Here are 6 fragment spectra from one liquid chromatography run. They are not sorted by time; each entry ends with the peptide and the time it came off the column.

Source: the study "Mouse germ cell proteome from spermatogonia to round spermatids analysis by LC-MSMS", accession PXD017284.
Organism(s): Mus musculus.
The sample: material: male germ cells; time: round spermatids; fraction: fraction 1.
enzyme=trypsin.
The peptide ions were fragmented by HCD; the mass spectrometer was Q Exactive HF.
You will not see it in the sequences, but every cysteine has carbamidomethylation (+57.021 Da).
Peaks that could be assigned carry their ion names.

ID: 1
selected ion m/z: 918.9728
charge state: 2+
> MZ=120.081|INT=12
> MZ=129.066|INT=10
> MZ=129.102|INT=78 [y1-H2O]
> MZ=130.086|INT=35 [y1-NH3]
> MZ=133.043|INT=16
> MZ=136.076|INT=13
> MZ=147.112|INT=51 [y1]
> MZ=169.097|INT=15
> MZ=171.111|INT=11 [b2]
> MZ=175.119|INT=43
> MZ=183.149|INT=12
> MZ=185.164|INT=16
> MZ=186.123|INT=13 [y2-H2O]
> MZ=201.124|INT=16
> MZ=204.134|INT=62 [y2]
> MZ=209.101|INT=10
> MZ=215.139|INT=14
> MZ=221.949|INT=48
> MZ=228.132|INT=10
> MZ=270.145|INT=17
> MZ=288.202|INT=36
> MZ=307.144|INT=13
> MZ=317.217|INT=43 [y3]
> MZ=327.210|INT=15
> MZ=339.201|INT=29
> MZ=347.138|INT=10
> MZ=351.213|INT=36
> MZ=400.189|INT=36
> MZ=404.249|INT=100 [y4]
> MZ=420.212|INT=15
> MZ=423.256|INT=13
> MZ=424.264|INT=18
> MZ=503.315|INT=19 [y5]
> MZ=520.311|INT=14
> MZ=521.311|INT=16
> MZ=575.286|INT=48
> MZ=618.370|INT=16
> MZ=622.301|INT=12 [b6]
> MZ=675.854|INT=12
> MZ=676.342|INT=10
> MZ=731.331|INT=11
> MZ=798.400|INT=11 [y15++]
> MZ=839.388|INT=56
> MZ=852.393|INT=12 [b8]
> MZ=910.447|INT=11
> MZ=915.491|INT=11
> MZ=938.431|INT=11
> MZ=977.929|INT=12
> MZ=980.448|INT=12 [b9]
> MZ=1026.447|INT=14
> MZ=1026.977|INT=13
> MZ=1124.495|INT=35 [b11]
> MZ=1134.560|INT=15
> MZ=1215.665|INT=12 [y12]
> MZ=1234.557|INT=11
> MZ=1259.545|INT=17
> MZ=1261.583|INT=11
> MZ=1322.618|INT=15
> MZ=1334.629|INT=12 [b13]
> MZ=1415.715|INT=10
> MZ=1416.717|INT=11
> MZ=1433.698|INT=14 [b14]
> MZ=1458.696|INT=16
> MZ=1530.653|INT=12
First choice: GLAHNETEQSGPLVSLGK
How sure: 0.99
Lower-ranked matches: none found
Eluted at 42.0 min

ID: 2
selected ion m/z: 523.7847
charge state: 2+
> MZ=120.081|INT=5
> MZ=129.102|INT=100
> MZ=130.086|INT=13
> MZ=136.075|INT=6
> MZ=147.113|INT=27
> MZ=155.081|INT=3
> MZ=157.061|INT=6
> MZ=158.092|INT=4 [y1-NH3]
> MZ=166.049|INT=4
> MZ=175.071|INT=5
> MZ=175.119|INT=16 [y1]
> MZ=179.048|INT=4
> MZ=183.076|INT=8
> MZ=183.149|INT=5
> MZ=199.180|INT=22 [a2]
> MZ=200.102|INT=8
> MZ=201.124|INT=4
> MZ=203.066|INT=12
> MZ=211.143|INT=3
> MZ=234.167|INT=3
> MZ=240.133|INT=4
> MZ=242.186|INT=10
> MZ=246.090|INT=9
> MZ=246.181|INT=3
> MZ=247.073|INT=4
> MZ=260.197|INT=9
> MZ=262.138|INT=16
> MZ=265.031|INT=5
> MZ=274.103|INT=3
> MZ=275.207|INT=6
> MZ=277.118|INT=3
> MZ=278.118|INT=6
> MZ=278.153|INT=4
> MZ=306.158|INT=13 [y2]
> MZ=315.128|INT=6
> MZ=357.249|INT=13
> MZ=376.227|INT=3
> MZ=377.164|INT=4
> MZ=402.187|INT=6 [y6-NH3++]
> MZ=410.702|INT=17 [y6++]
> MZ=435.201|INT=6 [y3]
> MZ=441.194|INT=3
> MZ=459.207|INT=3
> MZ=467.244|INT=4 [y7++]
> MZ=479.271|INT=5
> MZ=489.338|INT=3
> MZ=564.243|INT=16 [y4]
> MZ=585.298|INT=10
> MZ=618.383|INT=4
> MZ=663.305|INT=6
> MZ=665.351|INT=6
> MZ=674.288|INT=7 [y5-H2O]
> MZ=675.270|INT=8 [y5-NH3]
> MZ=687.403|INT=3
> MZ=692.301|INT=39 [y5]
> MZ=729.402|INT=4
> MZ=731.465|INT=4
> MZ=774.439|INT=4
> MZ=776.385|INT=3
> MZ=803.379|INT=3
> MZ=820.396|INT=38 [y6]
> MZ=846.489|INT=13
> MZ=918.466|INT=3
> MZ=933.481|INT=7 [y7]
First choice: LLKQEEMR
How sure: 0.99
Lower-ranked matches: none found
Eluted at 17.6 min

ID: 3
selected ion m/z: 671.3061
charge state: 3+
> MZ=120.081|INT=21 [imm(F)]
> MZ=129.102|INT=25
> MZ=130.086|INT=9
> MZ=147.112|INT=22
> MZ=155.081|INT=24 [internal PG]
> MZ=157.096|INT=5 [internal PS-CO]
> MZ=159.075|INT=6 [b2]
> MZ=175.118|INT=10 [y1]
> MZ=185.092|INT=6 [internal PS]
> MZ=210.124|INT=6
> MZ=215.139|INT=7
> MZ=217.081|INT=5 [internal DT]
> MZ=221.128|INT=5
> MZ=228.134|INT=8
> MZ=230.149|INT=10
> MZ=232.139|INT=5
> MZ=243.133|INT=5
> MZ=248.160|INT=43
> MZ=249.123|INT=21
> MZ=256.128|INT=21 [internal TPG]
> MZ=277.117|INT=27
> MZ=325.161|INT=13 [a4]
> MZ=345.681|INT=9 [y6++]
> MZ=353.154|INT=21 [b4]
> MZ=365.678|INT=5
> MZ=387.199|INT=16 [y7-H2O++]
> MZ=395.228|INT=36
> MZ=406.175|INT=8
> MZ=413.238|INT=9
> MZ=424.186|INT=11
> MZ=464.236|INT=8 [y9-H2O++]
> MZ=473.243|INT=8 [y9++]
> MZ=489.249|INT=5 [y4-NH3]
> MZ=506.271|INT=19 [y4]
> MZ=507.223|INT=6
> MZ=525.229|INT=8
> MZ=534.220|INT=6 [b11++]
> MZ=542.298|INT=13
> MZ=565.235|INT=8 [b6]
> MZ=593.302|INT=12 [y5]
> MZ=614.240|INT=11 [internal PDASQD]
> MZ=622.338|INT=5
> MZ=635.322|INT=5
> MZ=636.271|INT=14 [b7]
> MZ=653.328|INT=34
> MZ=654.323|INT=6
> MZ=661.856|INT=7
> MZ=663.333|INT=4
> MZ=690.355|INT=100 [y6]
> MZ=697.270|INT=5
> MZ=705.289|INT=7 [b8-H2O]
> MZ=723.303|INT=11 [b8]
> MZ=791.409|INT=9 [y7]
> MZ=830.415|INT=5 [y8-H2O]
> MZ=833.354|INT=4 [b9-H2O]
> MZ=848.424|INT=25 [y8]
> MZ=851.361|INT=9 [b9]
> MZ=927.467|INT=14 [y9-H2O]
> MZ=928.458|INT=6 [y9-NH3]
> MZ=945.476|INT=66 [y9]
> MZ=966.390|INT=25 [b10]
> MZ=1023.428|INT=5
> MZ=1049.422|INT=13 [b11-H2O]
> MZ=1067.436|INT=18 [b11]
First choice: ASGHPDASQDTPGTPSPSFR
How sure: 0.99
Lower-ranked matches: none found
Eluted at 29.7 min

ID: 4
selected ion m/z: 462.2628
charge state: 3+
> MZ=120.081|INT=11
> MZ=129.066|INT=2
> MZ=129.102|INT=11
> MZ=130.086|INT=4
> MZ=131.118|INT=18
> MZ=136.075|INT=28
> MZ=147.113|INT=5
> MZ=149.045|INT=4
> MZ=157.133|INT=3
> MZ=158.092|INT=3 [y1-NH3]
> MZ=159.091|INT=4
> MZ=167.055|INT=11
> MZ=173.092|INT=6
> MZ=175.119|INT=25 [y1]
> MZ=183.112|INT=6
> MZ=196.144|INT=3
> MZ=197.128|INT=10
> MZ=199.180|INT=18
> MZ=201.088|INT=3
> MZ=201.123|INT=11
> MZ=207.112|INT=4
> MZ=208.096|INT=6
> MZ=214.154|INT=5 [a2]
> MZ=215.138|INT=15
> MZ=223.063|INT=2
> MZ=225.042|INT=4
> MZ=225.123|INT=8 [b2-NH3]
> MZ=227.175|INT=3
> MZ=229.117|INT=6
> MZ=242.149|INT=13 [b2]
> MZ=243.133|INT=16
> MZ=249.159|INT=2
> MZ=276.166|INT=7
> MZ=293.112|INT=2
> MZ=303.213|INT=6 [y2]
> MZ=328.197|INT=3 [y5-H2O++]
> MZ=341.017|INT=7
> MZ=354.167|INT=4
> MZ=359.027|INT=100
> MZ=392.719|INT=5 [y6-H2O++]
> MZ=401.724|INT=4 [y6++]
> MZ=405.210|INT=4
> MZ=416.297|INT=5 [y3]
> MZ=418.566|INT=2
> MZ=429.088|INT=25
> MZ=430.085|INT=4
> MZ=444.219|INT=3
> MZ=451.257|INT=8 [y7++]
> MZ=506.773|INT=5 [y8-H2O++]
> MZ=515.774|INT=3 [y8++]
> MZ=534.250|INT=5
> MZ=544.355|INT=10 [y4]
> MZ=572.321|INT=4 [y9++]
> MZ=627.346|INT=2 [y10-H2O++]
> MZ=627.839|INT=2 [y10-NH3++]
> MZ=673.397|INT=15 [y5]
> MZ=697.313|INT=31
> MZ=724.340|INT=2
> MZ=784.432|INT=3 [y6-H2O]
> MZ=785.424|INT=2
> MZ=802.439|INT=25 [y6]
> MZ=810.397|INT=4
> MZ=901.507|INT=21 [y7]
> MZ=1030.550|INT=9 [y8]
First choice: LQLEVEEQLKR
How sure: 0.99
Lower-ranked matches: none found
Eluted at 46.2 min

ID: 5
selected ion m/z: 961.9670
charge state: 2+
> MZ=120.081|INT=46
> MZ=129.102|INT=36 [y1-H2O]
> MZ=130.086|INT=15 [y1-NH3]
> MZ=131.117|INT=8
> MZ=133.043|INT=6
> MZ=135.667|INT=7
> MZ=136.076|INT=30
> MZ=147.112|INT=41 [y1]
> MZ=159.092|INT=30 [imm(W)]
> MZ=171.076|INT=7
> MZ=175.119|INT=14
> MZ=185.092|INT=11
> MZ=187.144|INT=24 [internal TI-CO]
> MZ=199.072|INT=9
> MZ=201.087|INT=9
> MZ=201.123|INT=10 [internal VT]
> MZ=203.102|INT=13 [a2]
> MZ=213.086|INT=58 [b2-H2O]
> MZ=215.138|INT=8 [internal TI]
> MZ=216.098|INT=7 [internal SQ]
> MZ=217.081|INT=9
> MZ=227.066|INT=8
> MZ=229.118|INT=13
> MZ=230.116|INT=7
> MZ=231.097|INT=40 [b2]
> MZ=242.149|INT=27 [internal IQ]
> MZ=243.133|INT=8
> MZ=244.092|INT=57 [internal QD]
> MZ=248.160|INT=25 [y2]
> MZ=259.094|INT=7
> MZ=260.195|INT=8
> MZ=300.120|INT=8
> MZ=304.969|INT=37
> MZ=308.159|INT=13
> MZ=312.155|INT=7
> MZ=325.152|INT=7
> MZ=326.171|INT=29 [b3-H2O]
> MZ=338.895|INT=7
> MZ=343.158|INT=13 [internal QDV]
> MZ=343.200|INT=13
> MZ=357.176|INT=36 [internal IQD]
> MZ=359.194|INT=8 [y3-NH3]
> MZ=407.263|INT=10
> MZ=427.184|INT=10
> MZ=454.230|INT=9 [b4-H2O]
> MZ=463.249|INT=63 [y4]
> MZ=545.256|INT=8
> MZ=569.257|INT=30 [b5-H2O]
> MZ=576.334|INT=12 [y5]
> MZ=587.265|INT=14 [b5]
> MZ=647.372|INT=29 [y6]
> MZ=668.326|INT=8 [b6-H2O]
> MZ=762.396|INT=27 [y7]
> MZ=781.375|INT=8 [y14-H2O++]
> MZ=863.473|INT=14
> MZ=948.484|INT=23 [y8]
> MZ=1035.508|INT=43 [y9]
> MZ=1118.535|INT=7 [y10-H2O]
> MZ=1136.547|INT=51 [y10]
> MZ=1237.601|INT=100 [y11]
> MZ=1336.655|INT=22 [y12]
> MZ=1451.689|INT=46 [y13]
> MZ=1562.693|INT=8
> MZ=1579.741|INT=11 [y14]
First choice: ETIQDVTTSWDALSQTK
How sure: 0.99
Lower-ranked matches: none found
Eluted at 74.6 min

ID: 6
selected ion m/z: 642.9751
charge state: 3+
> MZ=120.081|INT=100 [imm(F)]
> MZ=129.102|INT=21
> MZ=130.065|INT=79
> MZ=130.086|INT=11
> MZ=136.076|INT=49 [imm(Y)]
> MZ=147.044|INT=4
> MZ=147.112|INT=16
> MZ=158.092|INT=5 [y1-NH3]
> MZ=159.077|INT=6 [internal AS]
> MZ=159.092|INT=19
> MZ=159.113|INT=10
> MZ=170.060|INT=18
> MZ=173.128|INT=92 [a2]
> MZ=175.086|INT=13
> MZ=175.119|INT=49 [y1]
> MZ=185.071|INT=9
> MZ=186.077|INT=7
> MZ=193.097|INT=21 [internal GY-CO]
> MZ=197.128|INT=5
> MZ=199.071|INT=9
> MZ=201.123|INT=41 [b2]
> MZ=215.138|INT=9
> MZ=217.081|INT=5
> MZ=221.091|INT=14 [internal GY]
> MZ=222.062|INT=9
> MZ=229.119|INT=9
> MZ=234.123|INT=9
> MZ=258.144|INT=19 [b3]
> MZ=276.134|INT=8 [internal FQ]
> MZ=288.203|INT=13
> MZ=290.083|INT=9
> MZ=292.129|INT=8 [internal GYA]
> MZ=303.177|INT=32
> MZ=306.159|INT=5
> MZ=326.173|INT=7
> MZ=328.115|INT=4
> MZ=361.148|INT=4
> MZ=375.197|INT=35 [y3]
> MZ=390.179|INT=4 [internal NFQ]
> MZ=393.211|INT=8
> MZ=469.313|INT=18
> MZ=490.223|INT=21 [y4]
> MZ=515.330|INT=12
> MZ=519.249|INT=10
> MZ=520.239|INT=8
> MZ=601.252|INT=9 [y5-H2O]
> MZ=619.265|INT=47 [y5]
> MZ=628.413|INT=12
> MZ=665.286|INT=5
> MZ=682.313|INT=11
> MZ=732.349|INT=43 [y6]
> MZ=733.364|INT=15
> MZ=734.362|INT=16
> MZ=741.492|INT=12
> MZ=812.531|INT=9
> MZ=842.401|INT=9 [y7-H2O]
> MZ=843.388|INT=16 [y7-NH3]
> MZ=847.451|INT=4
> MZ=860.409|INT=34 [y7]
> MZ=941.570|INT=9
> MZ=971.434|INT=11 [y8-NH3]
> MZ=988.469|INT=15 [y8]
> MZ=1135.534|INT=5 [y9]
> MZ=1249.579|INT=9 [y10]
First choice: SLGYASVNFQQLEDAER
How sure: 0.99
Lower-ranked matches: none found
Eluted at 71.6 min